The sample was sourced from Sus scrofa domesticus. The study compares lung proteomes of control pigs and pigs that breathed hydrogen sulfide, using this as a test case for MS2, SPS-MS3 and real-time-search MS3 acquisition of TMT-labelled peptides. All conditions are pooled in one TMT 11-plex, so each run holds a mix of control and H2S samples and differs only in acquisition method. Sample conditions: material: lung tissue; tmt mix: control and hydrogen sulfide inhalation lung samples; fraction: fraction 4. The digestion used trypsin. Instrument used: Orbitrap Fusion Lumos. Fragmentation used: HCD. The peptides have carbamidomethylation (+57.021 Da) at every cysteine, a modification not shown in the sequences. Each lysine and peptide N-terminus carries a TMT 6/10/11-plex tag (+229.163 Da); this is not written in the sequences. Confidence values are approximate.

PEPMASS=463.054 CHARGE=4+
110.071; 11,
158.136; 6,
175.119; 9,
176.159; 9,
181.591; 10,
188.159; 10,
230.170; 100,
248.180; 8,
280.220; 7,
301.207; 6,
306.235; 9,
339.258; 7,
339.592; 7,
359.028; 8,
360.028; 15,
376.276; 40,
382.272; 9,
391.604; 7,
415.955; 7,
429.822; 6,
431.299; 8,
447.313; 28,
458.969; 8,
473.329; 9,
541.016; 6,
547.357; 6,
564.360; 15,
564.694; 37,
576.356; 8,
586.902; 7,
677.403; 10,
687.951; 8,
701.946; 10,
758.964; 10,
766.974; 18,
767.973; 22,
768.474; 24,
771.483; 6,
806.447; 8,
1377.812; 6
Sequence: KKVETEAK (near certain)
Formula: C72[13C]16H153N15[15N]4O22
Calculated monoisotopic mass: 1848.1856 Da
Cleavages seen: 5 of 7
Neutral mass: 1848.187 Da
Residues whose order the peaks leave open: K1-V3
Identified fragments: 376.28 y1 | 447.31 y2 | 576.36 y3 | 677.40 y4 | 806.45 y5 | 586.90 b4^2+ | 391.60 b4^3+ | 701.95 b6^2+ | 230.17 cleaved tag